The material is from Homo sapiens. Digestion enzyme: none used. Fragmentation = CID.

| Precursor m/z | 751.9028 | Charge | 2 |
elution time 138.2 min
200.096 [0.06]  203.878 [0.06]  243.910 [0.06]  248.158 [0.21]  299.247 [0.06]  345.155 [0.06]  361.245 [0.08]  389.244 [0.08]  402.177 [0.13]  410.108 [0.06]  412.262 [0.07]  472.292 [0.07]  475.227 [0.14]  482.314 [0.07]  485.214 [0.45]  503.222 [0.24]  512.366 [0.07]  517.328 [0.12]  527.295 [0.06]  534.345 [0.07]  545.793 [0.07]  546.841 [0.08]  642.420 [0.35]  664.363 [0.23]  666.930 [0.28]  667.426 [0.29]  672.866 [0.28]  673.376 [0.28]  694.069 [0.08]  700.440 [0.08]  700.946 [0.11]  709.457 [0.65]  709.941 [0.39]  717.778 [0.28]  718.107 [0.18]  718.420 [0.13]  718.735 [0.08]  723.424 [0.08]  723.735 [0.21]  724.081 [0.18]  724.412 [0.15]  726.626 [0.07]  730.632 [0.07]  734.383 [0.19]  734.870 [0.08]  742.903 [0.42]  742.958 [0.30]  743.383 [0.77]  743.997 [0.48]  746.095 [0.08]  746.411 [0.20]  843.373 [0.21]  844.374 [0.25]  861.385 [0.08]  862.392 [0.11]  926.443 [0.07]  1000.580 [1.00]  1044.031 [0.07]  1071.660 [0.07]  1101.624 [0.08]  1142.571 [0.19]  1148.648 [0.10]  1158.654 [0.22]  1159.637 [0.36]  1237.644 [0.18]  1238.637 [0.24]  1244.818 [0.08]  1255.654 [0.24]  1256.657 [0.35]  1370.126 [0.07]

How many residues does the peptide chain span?
Residues: 14.

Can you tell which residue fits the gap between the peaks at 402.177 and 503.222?
Difference 101.045, in line with threonine (T) (residue mass 101.048).

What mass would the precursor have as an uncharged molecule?
1501.791 Da, from (m/z − 1.00728) × 2.

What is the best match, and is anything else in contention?
TGWGTPNFPALLKT (99%)

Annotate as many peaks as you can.
y2	248.158
y3	361.245
y6	642.420
y9	1000.580
y10	1101.624
y11	1158.654
y12²⁺	672.866
b3	345.155
b4	402.177
b5	503.222
b8	861.385
b11	1142.571
b12	1255.654
y12-NH3²⁺	664.363
b5-H2O	485.214
b8-H2O	843.373
b8-NH3	844.374
b12-H2O	1237.644
b12-NH3	1238.637
a5	475.227
precursor-H2O²⁺	742.903
precursor-NH3²⁺	743.383
b12 13C	1256.657

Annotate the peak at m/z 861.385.
Peak m/z 861.385 -> b8: the first 8 residues (TGWGTPNF), charge 1+.

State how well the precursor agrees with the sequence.
m/z calculated: 751.9037. Resulting error: -1.2 ppm.